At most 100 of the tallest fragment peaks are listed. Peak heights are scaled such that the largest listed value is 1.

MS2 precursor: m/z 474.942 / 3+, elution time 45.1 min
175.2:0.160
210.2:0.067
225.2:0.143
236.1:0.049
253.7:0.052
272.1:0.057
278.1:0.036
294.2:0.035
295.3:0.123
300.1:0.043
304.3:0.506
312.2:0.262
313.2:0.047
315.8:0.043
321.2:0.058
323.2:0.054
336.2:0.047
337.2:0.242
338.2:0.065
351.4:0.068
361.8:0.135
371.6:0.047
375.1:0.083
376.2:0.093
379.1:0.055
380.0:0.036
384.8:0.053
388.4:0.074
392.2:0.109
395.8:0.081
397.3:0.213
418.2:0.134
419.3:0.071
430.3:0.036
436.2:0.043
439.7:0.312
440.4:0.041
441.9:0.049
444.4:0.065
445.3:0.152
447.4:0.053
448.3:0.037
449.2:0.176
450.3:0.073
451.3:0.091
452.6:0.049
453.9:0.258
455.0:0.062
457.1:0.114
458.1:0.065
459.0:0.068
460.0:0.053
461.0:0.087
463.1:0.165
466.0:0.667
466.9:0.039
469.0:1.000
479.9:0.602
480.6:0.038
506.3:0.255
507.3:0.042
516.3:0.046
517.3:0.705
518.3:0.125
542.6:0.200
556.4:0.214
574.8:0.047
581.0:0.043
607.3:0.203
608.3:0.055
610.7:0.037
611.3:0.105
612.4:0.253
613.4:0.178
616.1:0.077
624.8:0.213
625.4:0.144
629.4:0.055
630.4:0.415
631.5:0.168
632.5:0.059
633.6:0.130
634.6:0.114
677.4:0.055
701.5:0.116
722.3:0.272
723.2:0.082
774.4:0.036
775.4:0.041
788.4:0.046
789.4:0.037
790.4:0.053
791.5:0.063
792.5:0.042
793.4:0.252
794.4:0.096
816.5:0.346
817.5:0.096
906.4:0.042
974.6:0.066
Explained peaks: y(1) = 175.2, y(2) = 312.2, y(3) = 449.2, y(3)++ = 225.2, y(4) = 506.3, y(5) = 607.3, y(5)++ = 304.3, y(6) = 722.3, y(6)++ = 361.8, y(7) = 793.4, y(7)++ = 397.3, y(8) = 906.4, y(8)++ = 453.9, b(1) = 418.2, b(2) = 517.3, b(3) = 630.4, b(4) = 701.5, b(5) = 816.5, b(7) = 974.6, b(8)++ = 556.4, b(9)++ = 624.8, b(3)-H2O = 612.4, parent-H2O+++ = 469.0, y(4) M+1 = 507.3, b(2) M+1 = 518.3, y(5) M+1 = 608.3, b(3) M+1 = 631.5, y(6) M+1 = 723.2, y(7) M+1 = 794.4, b(5) M+1 = 817.5
Match: (+304.21)-LVIADTGHHR
Confidence: secure
Calculated mass: 1421.8064 Da
Bonds covered: 9 of 9
Species: Homo sapiens
Measured neutral mass: 1421.804 Da
Order taken from the database: none

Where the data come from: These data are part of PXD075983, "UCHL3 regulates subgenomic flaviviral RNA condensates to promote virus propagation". This sample is of Homo sapiens origin. Sample details: strain: HEK293; material: streptavidin pulldown of cell lysate; extract: biotinylated proteins (BASU proximity labelling, streptavidin enrichment); mixed conditions: ZIKV sfRNA-BoxB or control RNA motif, Zika virus or mock infection. enzyme=trypsin. Acquisition details: instrument Q Exactive HF, fragmentation CID. Low-resolution MS/MS; allow 0.5 m/z on fragment masses.